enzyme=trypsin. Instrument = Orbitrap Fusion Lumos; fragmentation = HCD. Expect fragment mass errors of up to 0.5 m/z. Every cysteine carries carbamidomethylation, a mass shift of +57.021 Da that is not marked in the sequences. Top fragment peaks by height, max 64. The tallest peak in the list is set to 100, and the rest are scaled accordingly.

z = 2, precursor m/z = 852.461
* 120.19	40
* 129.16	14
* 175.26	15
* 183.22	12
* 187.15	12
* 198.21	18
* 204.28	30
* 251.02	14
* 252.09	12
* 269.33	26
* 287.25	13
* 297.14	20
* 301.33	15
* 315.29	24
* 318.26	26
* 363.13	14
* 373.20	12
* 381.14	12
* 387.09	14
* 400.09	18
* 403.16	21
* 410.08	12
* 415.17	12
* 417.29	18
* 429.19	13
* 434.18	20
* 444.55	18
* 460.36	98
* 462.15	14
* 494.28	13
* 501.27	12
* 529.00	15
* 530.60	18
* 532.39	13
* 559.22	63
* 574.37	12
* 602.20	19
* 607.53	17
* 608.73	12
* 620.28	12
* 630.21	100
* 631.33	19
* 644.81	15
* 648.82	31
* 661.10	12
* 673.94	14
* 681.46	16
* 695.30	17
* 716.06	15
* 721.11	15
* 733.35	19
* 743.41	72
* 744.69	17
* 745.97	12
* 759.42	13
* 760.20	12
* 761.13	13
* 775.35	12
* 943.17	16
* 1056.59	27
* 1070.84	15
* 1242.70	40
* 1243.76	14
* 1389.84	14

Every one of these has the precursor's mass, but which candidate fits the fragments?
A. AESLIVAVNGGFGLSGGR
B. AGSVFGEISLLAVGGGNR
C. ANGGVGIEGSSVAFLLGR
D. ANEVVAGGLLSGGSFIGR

B

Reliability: very strong
Fragment assignments: imm. F (120.19), b(2) (129.16), a(4) (287.25), b(4)-H2O (297.14), b(4) (315.29), y(4) (403.16), a(5) (434.18), y(5) (460.36), b(5) (462.15), b(6)-H2O (501.27), y(11)++ (529.00), y(6) (559.22), a(7) (620.28), y(7) or b(7)-H2O (630.21), y(14)++ (695.30), a(8) (733.35), y(8) (743.41), y(11) or b(11)-H2O (1056.59), y(13) (1242.70), y(13) iso1 (1243.76), y(14) (1389.84)